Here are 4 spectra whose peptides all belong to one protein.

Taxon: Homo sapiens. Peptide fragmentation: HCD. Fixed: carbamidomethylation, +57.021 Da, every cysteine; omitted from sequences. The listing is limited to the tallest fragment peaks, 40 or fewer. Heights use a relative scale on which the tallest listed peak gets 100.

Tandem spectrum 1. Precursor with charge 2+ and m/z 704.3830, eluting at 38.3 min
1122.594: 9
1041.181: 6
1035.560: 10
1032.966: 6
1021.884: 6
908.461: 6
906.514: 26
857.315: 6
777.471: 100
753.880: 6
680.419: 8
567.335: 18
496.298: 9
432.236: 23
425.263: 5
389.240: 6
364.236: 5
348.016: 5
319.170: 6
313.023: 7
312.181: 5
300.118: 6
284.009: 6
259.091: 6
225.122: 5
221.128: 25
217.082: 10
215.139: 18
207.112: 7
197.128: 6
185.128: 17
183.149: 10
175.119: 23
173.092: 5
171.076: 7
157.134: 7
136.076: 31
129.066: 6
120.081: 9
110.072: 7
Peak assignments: y(1) +R 175.12; y(2) +H 312.18; y(3) +L 425.26; y(4) +A 496.30; y(5) +A 567.34; y(6) +I 680.42; y(7) +P 777.47; y(7)^2 389.24; y(8) +Q[Deamidated] 906.51; y(9) +E 1035.56; y(10) +S 1122.59; b(2) +IA 185.13; a(2) 157.13; internal AT 173.09; internal SE 217.08; internal EQ[Deamidated] 259.09; H immonium 110.07
Candidate: IATSEQ[Deamidated]PIAALHR (confidence 99%)

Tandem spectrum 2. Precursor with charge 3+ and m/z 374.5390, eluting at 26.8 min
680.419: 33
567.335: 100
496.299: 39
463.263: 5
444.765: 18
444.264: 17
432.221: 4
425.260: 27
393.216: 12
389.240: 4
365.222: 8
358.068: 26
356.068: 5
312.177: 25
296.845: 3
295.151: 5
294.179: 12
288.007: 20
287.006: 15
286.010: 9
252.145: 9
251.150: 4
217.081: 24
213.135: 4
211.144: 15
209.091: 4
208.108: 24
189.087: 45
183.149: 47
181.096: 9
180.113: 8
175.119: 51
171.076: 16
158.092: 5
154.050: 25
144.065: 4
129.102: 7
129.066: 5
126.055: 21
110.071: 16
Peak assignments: y(1) +R 175.12; y(2) +H 312.18; y(3) +L 425.26; y(3)^2 213.14; y(4) +A 496.30; y(5) +A 567.34; y(6) +I 680.42; y(7)^2 +P 389.24; b(2) +SE 217.08; y(1)-NH3 158.09; y(2)-NH3 295.15; a(2) 189.09; internal PI-CO 183.15; internal PI 211.14; internal LH 251.15; H immonium 110.07
Candidate: SEQPIAALHR (confidence 99%)

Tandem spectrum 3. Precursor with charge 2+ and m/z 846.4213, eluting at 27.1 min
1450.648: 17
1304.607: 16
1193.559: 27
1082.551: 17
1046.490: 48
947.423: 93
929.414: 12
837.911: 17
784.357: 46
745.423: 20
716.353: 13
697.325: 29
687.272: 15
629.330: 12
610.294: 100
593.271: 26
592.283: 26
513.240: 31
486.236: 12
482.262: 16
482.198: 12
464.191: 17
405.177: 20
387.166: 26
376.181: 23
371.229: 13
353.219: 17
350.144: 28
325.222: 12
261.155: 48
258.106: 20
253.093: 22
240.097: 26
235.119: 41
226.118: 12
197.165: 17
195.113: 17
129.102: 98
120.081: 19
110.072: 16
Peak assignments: y(2) +NK 261.16; y(3) +D 376.18; y(4) +H 513.24; y(5) +P 610.29; y(6) +S 697.33; y(7) +S 784.36; y(8) +Y 947.42; y(9) +V 1046.49; y(10) +F 1193.56; y(12) +EQ 1450.65; b(3) +KIE 371.23; b(6) +QFV 745.42; b(9) +YSS 1082.55; b(12)^2 +PHD 716.35; y(1)-H2O 129.10; y(5)-H2O 592.28; y(5)-NH3 593.27; y(8)-H2O 929.41; b(3)-H2O 353.22; b(4)-NH3 482.26; b(5)-NH3 629.33; p-NH3^2 837.91; internal PH 235.12; internal EQ-H2O 240.10; internal HD 253.09; internal EQ 258.11; internal PHD 350.14; internal EQF-H2O 387.17; internal EQF 405.18; internal PHDN 464.19; H immonium 110.07; F immonium 120.08
Candidate: KIEQFVYSSPHDNK (confidence 99%)

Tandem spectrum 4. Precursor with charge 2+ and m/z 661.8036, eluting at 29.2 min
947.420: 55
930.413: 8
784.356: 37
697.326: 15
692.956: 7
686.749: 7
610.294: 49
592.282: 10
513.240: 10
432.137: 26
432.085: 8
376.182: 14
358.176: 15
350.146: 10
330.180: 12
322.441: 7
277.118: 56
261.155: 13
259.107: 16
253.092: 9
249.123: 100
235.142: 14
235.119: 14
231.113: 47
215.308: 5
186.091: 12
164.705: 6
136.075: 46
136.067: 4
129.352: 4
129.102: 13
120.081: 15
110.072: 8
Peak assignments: y(2) +NK 261.16; y(4) +HD 513.24; y(5) +P 610.29; y(6) +S 697.33; y(7) +S 784.36; b(2) +Q[Deamidated]F 277.12; b(3) +V 376.18; b(8) 947.42; y(1)-H2O 129.10; y(5)-H2O 592.28; b(2)-H2O 259.11; b(3)-H2O 358.18; a(2) 249.12; internal PH 235.12; internal HD 253.09; internal PHD 350.15; H immonium 110.07; F immonium 120.08; Y immonium 136.08
Candidate: Q[Deamidated]FVYSSPHDNK (confidence 99%)

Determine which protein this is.
Serine--tRNA ligase, cytoplasmic (SARS1, P49591).

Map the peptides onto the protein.
IATSEQPIAALHR (269-281), SEQPIAALHR (272-281), KIEQFVYSSPHDNK (323-336), QFVYSSPHDNK (326-336).

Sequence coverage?
The protein has 514 residues and they cover 27 of them (5%).